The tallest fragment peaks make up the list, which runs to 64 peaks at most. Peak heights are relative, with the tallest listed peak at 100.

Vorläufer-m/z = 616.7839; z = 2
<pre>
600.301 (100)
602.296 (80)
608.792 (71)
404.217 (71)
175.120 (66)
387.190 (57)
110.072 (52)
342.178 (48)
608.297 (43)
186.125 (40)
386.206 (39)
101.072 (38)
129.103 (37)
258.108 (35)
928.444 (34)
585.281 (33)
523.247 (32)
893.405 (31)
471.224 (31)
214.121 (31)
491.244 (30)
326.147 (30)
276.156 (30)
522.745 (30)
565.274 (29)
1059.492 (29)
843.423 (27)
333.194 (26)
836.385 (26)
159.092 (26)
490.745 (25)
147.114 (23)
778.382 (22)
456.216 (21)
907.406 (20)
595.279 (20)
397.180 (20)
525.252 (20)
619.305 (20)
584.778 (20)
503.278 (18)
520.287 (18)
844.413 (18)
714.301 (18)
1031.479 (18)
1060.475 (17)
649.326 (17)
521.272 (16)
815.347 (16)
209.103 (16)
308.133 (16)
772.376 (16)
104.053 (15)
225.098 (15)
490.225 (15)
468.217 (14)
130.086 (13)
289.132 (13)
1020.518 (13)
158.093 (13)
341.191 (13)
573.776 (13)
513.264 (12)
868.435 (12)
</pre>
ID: TSHAAMPGM[Oxidation]WK
Est. probability: 70%
Also possible: TSHAAM[Oxidation]PGMWK - 30%
Taxon: Acididesulfobacillus acetoxydans; Neutral mass: 1231.553 Da
Labelled peaks, assuming the first: 104.053 -> immonium M | 110.072 -> immonium H | 129.103 -> y1-H2O | 130.086 -> y1-NH3 | 147.114 -> y1 | 159.092 -> immonium W | 308.133 -> b3-H2O | 326.147 -> b3 | 333.194 -> y2 | 397.180 -> b4 | 468.217 -> b5 | 490.745 -> y9-CH4SO²⁺ | 491.244 -> y9-CH4SO²⁺ 13C | 522.745 -> y9²⁺ | 523.247 -> y9²⁺ 13C | 836.385 -> y7 | 843.423 -> y8-CH4SO

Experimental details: The sample material stems from Acididesulfobacillus acetoxydans. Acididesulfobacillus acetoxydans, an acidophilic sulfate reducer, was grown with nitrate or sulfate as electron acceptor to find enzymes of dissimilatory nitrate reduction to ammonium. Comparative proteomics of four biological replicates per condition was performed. Sample conditions: strain: DSM 29876; material: cells; medium: anoxic basal medium with glycerol and yeast extract; time: mid-exponential phase; treatment: nitrate as electron acceptor (20 mM nitrate). The digest was prepared with trypsin. The instrument was Orbitrap Exploris 480, and the fragmentation method was HCD.